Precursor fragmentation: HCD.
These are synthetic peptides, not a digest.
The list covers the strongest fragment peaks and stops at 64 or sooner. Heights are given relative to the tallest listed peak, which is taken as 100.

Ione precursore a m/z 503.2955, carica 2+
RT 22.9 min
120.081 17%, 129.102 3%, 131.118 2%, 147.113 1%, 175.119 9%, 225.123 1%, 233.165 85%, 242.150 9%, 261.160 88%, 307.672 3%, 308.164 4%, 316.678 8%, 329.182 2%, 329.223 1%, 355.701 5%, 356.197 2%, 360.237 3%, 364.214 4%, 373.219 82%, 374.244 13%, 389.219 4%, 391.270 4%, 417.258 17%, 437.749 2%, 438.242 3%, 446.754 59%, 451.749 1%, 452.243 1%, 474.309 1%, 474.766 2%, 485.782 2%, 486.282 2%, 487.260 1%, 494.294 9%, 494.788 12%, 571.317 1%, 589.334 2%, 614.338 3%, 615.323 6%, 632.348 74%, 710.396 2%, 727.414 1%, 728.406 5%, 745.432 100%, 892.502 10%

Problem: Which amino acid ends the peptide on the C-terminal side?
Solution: Arginine (R)

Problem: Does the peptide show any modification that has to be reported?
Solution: No.

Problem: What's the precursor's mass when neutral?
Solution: First m/z − 1.00728, then × 2: 1004.576 Da.

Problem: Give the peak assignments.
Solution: y(1) at 175.119 | y(3) at 360.237 | y(4) at 417.258 | y(6) at 632.348 | y(6)++ at 316.678 | y(7) at 745.432 | y(7)++ at 373.219 | y(8) at 892.502 | y(8)++ at 446.754 | b(2) at 261.160 | b(3) at 374.244 | b(5) at 589.334 | y(5)-H2O at 486.282 | y(5)-NH3 at 487.260 | y(6)-H2O at 614.338 | y(6)-NH3 at 615.323 | y(6)-H2O++ at 307.672 | y(6)-NH3++ at 308.164 | y(7)-H2O at 727.414 | y(7)-NH3 at 728.406 | y(7)-H2O++ at 364.214 | y(8)-H2O++ at 437.749 | y(8)-NH3++ at 438.242 | a(2) at 233.165 | precursor-H2O++ at 494.294 | precursor-NH3++ at 494.788 | LQ internal at 242.150 | LQS internal at 329.182 | FLQ internal at 389.219 | imm. F at 120.081

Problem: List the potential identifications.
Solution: {"LFLQSGGKR": 0.99}

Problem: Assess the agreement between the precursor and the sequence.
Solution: Compared with the calculated m/z (503.2956), the error amounts to -0.3 ppm.

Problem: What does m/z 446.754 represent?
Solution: m/z 446.754 is identified as y(8)++, representing the last 8 residues (FLQSGGKR), charge 2+.

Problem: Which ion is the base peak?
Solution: Ion y(7) is the peak at m/z 745.432: the last 7 residues (LQSGGKR), charge 1+.